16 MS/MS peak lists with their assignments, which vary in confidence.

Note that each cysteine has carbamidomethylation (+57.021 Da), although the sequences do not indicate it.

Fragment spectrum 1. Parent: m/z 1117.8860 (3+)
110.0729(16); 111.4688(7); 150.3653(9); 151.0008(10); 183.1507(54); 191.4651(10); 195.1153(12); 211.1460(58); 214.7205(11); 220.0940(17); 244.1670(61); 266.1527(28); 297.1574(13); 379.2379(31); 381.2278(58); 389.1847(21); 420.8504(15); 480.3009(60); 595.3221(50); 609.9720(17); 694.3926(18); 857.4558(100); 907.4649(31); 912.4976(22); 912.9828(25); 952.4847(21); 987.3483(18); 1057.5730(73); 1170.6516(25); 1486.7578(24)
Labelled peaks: 244.1670 is y2 +PK, 381.2278 is y3 +H, 480.3009 is y4 +V, 595.3221 is y5 +D, 694.3926 is y6 +V, 857.4558 is y7 +Y, 1057.5730 is y9 +SL, 195.1153 is int. PP, 266.1527 is int. PPA, 297.1574 is int. PAQ, 110.0729 is Imm-H
ID: (ac)-LPPAPGPGESSHSICPAQVELQSLYVDVHPK - uncertain, 60%; or anything else - uncertain, 40%

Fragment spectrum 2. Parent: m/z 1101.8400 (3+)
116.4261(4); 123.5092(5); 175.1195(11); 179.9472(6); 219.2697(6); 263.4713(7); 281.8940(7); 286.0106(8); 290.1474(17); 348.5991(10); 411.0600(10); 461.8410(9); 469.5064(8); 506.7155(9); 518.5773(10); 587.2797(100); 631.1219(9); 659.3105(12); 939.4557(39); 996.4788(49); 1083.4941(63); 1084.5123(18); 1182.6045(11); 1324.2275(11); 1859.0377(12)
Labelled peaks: 175.1195 is y1 +R, 290.1474 is y2 +D, 587.2797 is y5 +PAE, 939.4557 is y9, 996.4788 is y10 +G
ID: NQDEIN(deam)KNVMSAFGLTDDQVSGPPSAPAEDR - outside chance, 15%; or NQDEINKN(deam)VMSAFGLTDDQVSGPPSAPAEDR - outside chance, 15%; or N(deam)QDEINKNVMSAFGLTDDQVSGPPSAPAEDR - outside chance, 10%; or NQ(deam)DEINKNVMSAFGLTDDQVSGPPSAPAEDR - outside chance, 10%; or anything else - uncertain, 50%

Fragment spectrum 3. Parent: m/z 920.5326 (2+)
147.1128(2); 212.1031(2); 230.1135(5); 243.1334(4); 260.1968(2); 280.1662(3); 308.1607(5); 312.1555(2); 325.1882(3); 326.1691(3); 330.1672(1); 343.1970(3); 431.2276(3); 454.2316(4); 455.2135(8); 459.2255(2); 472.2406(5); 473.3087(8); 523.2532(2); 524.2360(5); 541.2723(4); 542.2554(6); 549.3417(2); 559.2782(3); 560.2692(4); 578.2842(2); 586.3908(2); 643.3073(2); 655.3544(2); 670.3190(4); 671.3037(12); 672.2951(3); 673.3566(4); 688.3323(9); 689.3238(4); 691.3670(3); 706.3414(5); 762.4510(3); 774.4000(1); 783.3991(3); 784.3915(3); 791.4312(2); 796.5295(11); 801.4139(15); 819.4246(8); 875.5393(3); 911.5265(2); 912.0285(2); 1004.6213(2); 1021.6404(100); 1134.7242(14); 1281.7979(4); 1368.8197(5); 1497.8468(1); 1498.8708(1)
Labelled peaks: 147.1128 is y1 +K, 260.1968 is y2 +I, 473.3087 is y4 +NV, 586.3908 is y5 +I, 796.5295 is y7 +PL, 1021.6404 is y9 +PQ, 1134.7242 is y10 +I, 1281.7979 is y11 +F, 1368.8197 is y12 +S, 230.1135 is b2 +QT, 343.1970 is b3 +L, 472.2406 is b4 +E, 706.3414 is b6 +SF, 819.4246 is b7 +I, 1004.6213 is y9-NH3, 212.1031 is b2-H2O, 325.1882 is b3-H2O, 326.1691 is b3-NH3, 454.2316 is b4-H2O, 455.2135 is b4-NH3, 688.3323 is b6-H2O, 801.4139 is b7-H2O, 791.4312 is a7, 911.5265 is precursor-H2O++, 243.1334 is int. LE, 312.1555 is int. LES-H2O, 330.1672 is int. LES, 549.3417 is int. PQPLI, 912.0285 is precursor-H2O++ M+1
ID: QTLESFIPQPLINVIK - secure, 99%
Mods: none; Formula: C86H142N20O24; Theoretical neutral mass: 1839.0506 Da; Precursor error: +0.0 ppm; Share of listed intensity explained: 73%

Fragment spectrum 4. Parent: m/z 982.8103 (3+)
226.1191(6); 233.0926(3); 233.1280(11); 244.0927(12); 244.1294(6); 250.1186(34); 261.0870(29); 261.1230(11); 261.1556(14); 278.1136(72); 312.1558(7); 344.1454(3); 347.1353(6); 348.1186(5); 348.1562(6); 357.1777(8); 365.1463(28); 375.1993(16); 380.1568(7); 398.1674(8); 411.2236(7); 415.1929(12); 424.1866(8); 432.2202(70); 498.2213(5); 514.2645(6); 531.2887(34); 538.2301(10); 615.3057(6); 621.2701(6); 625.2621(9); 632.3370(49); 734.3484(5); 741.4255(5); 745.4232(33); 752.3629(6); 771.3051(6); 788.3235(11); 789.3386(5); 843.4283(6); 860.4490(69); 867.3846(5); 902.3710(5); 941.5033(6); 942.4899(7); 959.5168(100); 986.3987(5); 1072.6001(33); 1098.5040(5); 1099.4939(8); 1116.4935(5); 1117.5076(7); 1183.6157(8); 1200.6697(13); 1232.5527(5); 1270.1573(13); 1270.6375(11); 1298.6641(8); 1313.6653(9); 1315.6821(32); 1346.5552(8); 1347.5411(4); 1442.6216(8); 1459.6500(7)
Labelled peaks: 261.1556 is y2 +NK, 375.1993 is y3 +N, 432.2202 is y4 +G, 531.2887 is y5 +V, 632.3370 is y6 +T, 745.4232 is y7 +L, 860.4490 is y8 +D, 959.5168 is y9 +V, 1072.6001 is y10 +I, 1200.6697 is y11 +Q, 1315.6821 is y12 +D, 1347.5411 is b11, 244.1294 is y2-NH3, 415.1929 is y4-NH3, 514.2645 is y5-NH3, 615.3057 is y6-NH3, 843.4283 is y8-NH3, 941.5033 is y9-H2O, 942.4899 is y9-NH3, 1298.6641 is y12-NH3, 261.0870 is b2-H2O, 348.1186 is b3-H2O, 771.3051 is b6-H2O, 986.3987 is b8-H2O, 1442.6216 is b12-H2O, 233.1280 is int. PY-CO, 244.0927 is int. DQ, 250.1186 is int. YN-CO, 261.1230 is int. PY, 278.1136 is int. YN, 344.1454 is int. IDD, 348.1562 is int. YSP, 357.1777 is int. DQI, 424.1866 is int. PYY, 538.2301 is int. PYYN, 752.3629 is int. PYYNTI
ID: N(deam)YSPYYNTIDDLK(carb)DQIVDLTVGNNK - probable, 90%; or (carb)-NYSPYYNTIDDLKDQIVDLTVGNNK selected as M+1 - outside chance, 5%
Mods: deamidation on N1 and carbamylation on K13; Formula: C129H196N32O47; Theoretical neutral mass: 2945.3931 Da; Precursor error: +5.4 ppm; Share of listed intensity explained: 78%

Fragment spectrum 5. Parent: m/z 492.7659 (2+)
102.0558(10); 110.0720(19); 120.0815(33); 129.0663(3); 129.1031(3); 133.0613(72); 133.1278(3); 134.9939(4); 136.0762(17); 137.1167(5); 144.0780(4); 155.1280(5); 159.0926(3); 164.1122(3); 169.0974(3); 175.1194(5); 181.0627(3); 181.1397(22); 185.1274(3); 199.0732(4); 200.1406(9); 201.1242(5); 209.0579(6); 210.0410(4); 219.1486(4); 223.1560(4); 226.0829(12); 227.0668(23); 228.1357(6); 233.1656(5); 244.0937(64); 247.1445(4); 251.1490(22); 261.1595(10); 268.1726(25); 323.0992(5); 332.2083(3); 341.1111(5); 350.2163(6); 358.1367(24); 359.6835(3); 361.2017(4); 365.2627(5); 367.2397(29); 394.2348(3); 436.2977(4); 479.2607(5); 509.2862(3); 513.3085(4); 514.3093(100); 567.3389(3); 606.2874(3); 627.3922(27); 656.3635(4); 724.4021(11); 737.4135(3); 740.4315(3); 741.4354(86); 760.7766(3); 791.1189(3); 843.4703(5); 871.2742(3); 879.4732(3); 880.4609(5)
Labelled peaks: 514.3093 is y4, 627.3922 is y5 +L, 741.4354 is y6 +N, 244.0937 is b2 +DQ, 358.1367 is b3 +N, 129.1031 is y1-H2O, 724.4021 is y6-NH3, 226.0829 is b2-H2O, 227.0668 is b2-NH3, 341.1111 is b3-NH3, 200.1406 is int. NL-CO, 228.1357 is int. NL
ID: DQNLRNPK - favoured, 80%; or anything else - outside chance, 20%

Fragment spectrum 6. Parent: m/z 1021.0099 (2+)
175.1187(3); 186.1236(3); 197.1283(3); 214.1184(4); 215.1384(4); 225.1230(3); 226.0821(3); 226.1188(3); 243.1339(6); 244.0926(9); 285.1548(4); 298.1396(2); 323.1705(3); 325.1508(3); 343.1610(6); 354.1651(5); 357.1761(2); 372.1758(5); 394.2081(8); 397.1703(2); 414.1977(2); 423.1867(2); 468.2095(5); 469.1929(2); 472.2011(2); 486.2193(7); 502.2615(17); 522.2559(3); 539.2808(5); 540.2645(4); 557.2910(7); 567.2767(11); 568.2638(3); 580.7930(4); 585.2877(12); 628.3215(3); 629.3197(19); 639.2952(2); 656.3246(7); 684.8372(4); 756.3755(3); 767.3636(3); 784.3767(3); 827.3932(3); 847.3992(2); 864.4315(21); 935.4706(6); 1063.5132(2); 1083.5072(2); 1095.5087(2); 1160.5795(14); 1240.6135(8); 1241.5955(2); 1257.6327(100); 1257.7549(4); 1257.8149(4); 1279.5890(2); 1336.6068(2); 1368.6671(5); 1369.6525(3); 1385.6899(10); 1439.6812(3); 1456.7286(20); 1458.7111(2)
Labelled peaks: 175.1187 is y1 +R, 502.2615 is y4 +PTE, 864.4315 is y7 +PHQ, 935.4706 is y8 +A, 1160.5795 is y10 +PQ, 580.7930 is y10++, 1257.6327 is y11 +P, 629.3197 is y11++, 1385.6899 is y12 +Q, 1456.7286 is y13 +A, 243.1339 is b2 +EL, 372.1758 is b3 +E, 486.2193 is b4 +N, 585.2877 is b5 +V, 656.3246 is b6 +A, 784.3767 is b7 +Q, 847.3992 is y7-NH3, 1240.6135 is y11-NH3, 1368.6671 is y12-NH3, 684.8372 is y12-NH3++, 225.1230 is b2-H2O, 354.1651 is b3-H2O, 468.2095 is b4-H2O, 469.1929 is b4-NH3, 567.2767 is b5-H2O, 568.2638 is b5-NH3, 639.2952 is b6-NH3, 767.3636 is b7-NH3, 215.1384 is a2, 557.2910 is a5, 186.1236 is int. NV-CO, 214.1184 is int. NV, 226.0821 is int. EN-H2O, 226.1188 is int. QP, 244.0926 is int. EN, 285.1548 is int. NVA, 323.1705 is int. QPP, 325.1508 is int. ENV-H2O, 343.1610 is int. ENV, 357.1761 is int. LEN, 394.2081 is int. AQPP, 414.1977 is int. ENVA, 628.3215 is int. PPQAPH
ID: ELENVAQPPQAPHQPTER - secure, 99%
Mods: none; Formula: C87H137N27O30; Theoretical neutral mass: 2040.0025 Da; Precursor error: +1.4 ppm; Share of listed intensity explained: 86%

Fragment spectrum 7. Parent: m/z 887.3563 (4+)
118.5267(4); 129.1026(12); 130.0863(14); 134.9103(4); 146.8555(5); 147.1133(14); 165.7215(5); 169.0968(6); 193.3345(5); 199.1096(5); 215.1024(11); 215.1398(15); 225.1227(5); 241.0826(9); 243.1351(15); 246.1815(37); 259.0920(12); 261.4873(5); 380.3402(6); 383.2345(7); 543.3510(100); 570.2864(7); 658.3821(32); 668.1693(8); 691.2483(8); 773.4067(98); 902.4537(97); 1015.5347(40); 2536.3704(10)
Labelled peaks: 147.1133 is y1 +K, 246.1815 is y2 +V, 543.3510 is y5 +PTV, 658.3821 is y6 +D, 773.4067 is y7 +D, 902.4537 is y8 +E, 1015.5347 is y9 +L, 215.1024 is b2 +VD, 129.1026 is y1-H2O, 130.0863 is y1-NH3, 215.1398 is y4-NH3++, 199.1096 is int. PT, 225.1227 is int. EL-H2O, 241.0826 is int. EE-H2O, 243.1351 is int. EL, 259.0920 is int. EE
ID: VDEEDSDEESHHDEM(ox)SEQEEELEDDPTVVK - probable, 90%
Mods: oxidation on M15; Formula: C141H212N36O69S; Theoretical neutral mass: 3545.3908 Da; Precursor error: +1.5 ppm; Share of listed intensity explained: 87%

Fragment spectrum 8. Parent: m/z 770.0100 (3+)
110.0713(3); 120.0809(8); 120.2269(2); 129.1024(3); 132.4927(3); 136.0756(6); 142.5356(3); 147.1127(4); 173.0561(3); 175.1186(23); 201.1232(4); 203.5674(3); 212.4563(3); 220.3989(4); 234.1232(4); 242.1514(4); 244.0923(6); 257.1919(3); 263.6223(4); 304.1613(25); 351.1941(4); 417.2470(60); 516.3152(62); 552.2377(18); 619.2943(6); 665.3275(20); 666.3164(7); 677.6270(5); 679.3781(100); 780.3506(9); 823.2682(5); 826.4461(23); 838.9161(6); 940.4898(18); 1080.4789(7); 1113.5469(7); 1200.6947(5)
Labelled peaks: 175.1186 is y1 +R, 304.1613 is y2 +E, 417.2470 is y3 +I, 516.3152 is y4 +V, 679.3781 is y5 +Y, 826.4461 is y6 +F, 940.4898 is y7 +N, 552.2377 is b5, 665.3275 is b6 +I, 780.3506 is b7 +D, 173.0561 is int. GD, 244.0923 is int. DQ, 110.0713 is Imm-H, 120.0809 is Imm-F, 136.0756 is Imm-Y
ID: ADEHVIDQGDDGDNFYVIER selected as M+1 - probable, 90%
Mods: none; Formula: C98H143N27O38; Theoretical neutral mass: 2306.0087 Da; Share of listed intensity explained: 80%

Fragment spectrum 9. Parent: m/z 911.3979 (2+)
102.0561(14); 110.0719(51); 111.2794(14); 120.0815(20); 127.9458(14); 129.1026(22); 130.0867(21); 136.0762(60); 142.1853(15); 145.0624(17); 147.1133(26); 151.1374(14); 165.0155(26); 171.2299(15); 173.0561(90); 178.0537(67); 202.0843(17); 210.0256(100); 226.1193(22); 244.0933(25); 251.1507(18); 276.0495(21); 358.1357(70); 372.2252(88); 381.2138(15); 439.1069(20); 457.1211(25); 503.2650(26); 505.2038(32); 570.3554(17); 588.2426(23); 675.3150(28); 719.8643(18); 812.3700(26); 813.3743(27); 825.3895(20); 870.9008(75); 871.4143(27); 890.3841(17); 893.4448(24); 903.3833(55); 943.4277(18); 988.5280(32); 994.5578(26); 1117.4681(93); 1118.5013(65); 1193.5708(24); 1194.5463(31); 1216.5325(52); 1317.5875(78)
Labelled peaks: 147.1133 is y1 +K, 372.2252 is y3 +PQ, 503.2650 is y4 +M, 675.3150 is y6 +GD, 812.3700 is y7 +H, 1117.4681 is y10 +SSM, 1216.5325 is y11 +V, 1317.5875 is y12 +T, 173.0561 is b1 +(carb)-E, 244.0933 is b2 +A, 358.1357 is b3 +N, 505.2038 is b4 +F, 129.1026 is y1-H2O, 130.0867 is y1-NH3, 588.2426 is b5-H2O, 145.0624 is a1, 226.1193 is int. PQ, 102.0561 is Imm-E, 110.0719 is Imm-H, 120.0815 is Imm-F, 813.3743 is y7 M+1
ID: (carb)-EANFTVSSMHGDMPQK - secure, 99%
Mods: carbamylation on the N-terminus; Formula: C75H116N22O27S2; Theoretical neutral mass: 1820.7822 Da; Precursor error: -0.5 ppm; Share of listed intensity explained: 49%

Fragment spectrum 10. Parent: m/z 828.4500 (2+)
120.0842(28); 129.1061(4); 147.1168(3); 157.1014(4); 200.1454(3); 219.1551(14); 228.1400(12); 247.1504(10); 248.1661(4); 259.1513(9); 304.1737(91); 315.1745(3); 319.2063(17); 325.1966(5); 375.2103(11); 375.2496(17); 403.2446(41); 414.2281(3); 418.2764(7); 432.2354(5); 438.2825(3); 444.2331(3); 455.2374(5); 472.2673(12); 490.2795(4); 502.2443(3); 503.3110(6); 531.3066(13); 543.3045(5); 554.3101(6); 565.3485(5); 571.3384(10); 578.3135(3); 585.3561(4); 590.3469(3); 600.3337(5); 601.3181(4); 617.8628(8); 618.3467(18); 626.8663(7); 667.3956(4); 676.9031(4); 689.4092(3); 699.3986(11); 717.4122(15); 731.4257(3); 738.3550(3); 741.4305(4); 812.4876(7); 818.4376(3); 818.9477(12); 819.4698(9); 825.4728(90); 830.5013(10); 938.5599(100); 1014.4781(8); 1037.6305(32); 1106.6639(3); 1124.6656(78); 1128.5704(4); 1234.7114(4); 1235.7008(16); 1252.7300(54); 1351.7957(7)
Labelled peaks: 554.3101 is y10-NH3++, 618.3467 is y11-H2O++
ID: GVFVQ(deam)SVLPYFVATK - outside chance, 35%; or GVFVQSVLPYFVATK selected as M+1 - outside chance, 20%; or LSDPGVGLGALSREER - outside chance, 15%; or anything else - outside chance, 30%

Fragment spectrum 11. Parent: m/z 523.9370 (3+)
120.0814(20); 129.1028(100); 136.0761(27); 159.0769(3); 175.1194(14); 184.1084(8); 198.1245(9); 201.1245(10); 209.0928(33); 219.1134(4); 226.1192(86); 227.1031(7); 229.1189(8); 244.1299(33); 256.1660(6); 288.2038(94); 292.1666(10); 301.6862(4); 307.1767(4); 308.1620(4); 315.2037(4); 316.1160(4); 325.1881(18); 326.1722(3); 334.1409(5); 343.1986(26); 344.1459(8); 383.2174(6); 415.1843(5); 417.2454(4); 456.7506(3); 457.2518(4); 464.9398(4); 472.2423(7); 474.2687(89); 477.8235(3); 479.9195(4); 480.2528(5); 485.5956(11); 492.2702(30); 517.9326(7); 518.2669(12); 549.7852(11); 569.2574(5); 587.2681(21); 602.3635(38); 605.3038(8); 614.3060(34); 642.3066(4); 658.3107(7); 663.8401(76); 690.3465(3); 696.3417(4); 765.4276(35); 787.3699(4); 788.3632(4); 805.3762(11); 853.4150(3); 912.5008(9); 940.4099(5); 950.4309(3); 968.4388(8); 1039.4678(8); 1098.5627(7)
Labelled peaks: 175.1194 is y1 +R, 288.2038 is y2 +L, 417.2454 is y3 +E, 474.2687 is y4 +G, 602.3635 is y5 +K, 301.6862 is y5++, 765.4276 is y6 +Y, 383.2174 is y6++, 912.5008 is y7 +F, 456.7506 is y7++, 492.2702 is y8++ +A, 1098.5627 is y9 +D, 549.7852 is y9++, 614.3060 is y10++ +E, 663.8401 is y11++ +V, 485.5956 is y12+++ +K, 244.1299 is b2 +N(deam)K, 343.1986 is b3 +V, 472.2423 is b4 +E, 587.2681 is b5 +D, 658.3107 is b6 +A, 805.3762 is b7 +F, 968.4388 is b8 +Y, 605.3038 is y10-H2O++, 226.1192 is b2-H2O, 227.1031 is b2-NH3, 325.1881 is b3-H2O, 326.1722 is b3-NH3, 569.2574 is b5-H2O, 787.3699 is b7-H2O, 950.4309 is b8-H2O, 315.2037 is a3, 517.9326 is precursor-H2O+++, 201.1245 is int. VE-CO, 219.1134 is int. AF, 229.1189 is int. VE, 292.1666 is int. YK, 316.1160 is int. EDA, 334.1409 is int. DAF, 344.1459 is int. VED, 415.1843 is int. VEDA, 120.0814 is Imm-F, 136.0761 is Imm-Y, 518.2669 is precursor-H2O+++ M+1
ID: N(deam)KVEDAFYKGELR - secure, 99%
Mods: deamidation on N1; Formula: C70H108N18O23; Theoretical neutral mass: 1568.7835 Da; Precursor error: +3.6 ppm; Share of listed intensity explained: 79%

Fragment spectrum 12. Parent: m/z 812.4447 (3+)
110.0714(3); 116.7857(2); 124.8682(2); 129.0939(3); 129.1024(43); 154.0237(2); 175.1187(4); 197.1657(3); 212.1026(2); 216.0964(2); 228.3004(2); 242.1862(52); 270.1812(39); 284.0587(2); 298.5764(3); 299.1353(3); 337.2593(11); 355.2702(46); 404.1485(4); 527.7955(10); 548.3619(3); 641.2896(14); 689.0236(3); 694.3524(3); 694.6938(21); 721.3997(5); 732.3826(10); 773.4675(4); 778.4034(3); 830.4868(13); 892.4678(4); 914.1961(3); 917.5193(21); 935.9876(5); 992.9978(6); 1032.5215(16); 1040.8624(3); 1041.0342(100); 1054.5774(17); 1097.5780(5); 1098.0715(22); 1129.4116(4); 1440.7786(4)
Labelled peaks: 175.1187 is y1 +R, 773.4675 is y6, 830.4868 is y7 +G, 917.5193 is y8 +S, 1054.5774 is y9 +H, 527.7955 is y9++, 1440.7786 is y12 +WTV, 778.4034 is y13++ +D, 1041.0342 is y19++, 694.3524 is y19+++, 1097.5780 is y20++ +I, 242.1862 is b2 +IK, 355.2702 is b3 +I, 1032.5215 is y19-NH3++, 337.2593 is b3-H2O, 212.1026 is int. PN, 216.0964 is int. SGA, 299.1353 is int. PNS, 110.0714 is Imm-H
ID: IKIPNSGAVDWTVHSGPQLLFR - probable, 90%
Mods: none; Formula: C112H175N31O30; Theoretical neutral mass: 2434.3121 Da; Precursor error: +0.1 ppm; Share of listed intensity explained: 61%

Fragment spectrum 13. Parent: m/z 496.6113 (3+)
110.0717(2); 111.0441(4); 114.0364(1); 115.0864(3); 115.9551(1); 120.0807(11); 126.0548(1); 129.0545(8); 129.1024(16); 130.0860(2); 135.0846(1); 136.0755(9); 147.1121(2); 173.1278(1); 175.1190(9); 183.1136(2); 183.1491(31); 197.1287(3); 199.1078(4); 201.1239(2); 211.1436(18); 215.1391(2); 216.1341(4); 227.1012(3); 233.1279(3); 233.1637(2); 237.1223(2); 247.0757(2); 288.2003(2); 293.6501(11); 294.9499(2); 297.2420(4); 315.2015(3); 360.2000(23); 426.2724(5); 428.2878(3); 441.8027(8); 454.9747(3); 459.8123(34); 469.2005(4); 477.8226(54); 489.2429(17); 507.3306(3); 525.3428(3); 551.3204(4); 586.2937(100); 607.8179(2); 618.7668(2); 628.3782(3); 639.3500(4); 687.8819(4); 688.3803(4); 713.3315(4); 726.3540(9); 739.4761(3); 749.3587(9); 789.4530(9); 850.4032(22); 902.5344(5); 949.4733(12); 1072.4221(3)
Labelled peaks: 175.1190 is y1 +R, 360.2000 is y3 +AN, 489.2429 is y4 +E, 586.2937 is y5 +P, 293.6501 is y5++, 749.3587 is y6 +Y, 850.4032 is y7 +T, 949.4733 is y8 +V, 639.3500 is y11++ +LSK, 687.8819 is y12++ +P, 211.1436 is b2 +LP, 739.4761 is b7, 902.5344 is b8 +Y, 183.1491 is a2, 173.1278 is int. LS-CO, 183.1136 is int. LS-H2O, 199.1078 is int. PE-CO, 201.1239 is int. LS, 216.1341 is int. SK, 227.1012 is int. PE, 315.2015 is int. SKV, 426.2724 is int. PLSK, 428.2878 is int. LSKV, 525.3428 is int. PLSKV, 136.0755 is Imm-Y, 688.3803 is y12++ M+1
ID: LPLSKVTYPEANR - secure, 99%
Mods: none; Formula: C67H110N18O20; Theoretical neutral mass: 1486.8144 Da; Precursor error: -1.5 ppm; Share of listed intensity explained: 59%

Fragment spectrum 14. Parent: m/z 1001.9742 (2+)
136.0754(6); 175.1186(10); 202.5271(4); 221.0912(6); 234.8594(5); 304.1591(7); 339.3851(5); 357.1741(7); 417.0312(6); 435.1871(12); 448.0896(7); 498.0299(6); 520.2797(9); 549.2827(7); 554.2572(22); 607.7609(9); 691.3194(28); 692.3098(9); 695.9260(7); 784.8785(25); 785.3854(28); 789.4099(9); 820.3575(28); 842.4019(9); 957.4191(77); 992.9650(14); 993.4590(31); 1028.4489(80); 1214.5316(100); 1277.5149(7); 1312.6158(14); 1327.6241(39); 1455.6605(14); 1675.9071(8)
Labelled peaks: 175.1186 is y1 +R, 304.1591 is y2 +E, 554.2572 is y4 +SY, 691.3194 is y5 +H, 820.3575 is y6 +E, 957.4191 is y7 +H, 1028.4489 is y8 +A, 1214.5316 is y9 +W, 607.7609 is y9++, 1327.6241 is y10 +L, 1455.6605 is y11 +Q, 784.8785 is y12++ +L, 842.4019 is y13++ +D, 221.0912 is b2 +YG, 435.1871 is b4 +VD, 789.4099 is b7 +LQL, 1312.6158 is b11, 992.9650 is precursor-H2O++, 993.4590 is precursor-NH3++, 357.1741 is int. DLQ, 136.0754 is Imm-Y, 785.3854 is y12++ M+1
ID: YGVDLQLWAHEHSYER - secure, 99%
Mods: none; Formula: C91H127N25O27; Theoretical neutral mass: 2001.9333 Da; Precursor error: +0.3 ppm; Share of listed intensity explained: 88%

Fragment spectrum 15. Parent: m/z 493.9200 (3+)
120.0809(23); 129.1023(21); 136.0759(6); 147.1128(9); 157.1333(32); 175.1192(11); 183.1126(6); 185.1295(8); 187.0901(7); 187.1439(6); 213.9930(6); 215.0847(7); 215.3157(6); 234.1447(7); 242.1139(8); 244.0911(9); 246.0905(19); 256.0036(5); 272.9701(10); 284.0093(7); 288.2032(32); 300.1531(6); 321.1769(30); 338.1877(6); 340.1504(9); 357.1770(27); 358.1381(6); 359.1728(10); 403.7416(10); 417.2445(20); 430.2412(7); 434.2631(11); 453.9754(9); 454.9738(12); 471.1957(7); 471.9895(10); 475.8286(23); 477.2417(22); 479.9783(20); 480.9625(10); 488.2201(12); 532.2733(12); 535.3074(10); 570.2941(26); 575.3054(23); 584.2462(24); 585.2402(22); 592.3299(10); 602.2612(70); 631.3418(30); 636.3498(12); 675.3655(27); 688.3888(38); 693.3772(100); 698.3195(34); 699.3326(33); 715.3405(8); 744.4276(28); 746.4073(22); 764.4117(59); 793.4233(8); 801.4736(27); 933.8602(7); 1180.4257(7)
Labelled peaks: 147.1128 is y1 +K, 234.1447 is y2 +S, 321.1769 is y3 +S, 434.2631 is y4 +L, 535.3074 is y5 +T, 636.3498 is y6 +T, 693.3772 is y7 +G, 764.4117 is y8 +A, 244.0911 is b2 +QD, 357.1770 is b3 +L, 488.2201 is b4 +M, 602.2612 is b5 +N, 715.3405 is b6 +I, 129.1023 is y1-H2O, 675.3655 is y7-H2O, 338.1877 is y7-H2O++, 746.4073 is y8-H2O, 430.2412 is y9-H2O++, 340.1504 is b3-NH3, 471.1957 is b4-NH3, 584.2462 is b5-H2O, 585.2402 is b5-NH3, 698.3195 is b6-NH3, 157.1333 is int. IA-CO, 185.1295 is int. IA, 246.0905 is int. MN, 359.1728 is int. LMN
ID: QDLMNIAGTTLSSK selected as M+1 - probable, 90%
Mods: none; Formula: C61H107N17O23S; Theoretical neutral mass: 1477.7446 Da; Share of listed intensity explained: 53%

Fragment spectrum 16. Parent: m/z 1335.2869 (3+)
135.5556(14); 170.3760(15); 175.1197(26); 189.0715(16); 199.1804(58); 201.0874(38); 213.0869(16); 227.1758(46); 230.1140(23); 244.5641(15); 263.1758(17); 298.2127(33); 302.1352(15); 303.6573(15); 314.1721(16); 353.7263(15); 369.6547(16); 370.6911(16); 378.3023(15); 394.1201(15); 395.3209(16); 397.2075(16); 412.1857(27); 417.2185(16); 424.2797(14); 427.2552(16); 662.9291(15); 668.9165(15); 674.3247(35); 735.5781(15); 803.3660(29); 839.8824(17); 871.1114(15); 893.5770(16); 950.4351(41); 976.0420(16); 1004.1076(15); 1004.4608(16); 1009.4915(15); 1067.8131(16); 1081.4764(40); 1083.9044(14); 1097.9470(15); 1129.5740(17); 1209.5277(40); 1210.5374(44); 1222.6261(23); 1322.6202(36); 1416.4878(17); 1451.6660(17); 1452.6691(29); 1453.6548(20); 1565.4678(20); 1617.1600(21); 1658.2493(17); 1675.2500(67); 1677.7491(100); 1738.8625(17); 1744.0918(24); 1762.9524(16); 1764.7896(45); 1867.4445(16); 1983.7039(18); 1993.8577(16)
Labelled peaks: 175.1197 is y1 +R, 417.2185 is y3 +NQ, 674.3247 is y5 +QE, 803.3660 is y6 +E, 950.4351 is y7 +F, 1081.4764 is y8 +M, 1209.5277 is y9 +Q, 1322.6202 is y10 +I, 1451.6660 is y11 +E, 1677.7491 is y13 +PE, 1764.7896 is y14 +S, 227.1758 is b2 +IL, 298.2127 is b3 +A, 427.2552 is b4 +E, 199.1804 is a2, 302.1352 is int. AET, 314.1721 is int. LAE, 397.2075 is int. PELG, 1210.5374 is y9 M+1, 1452.6691 is y11 M+1
ID: ILAETQPELGTWGDGKGEDELSPEEIQMFEQENQR - probable, 90%
Mods: none; Formula: C171H263N45O64S; Theoretical neutral mass: 4002.8429 Da; Precursor error: -1.0 ppm; Share of listed intensity explained: 46%

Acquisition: Sample from Homo sapiens. Protein cleavage by trypsin. Fragment ions were generated by HCD.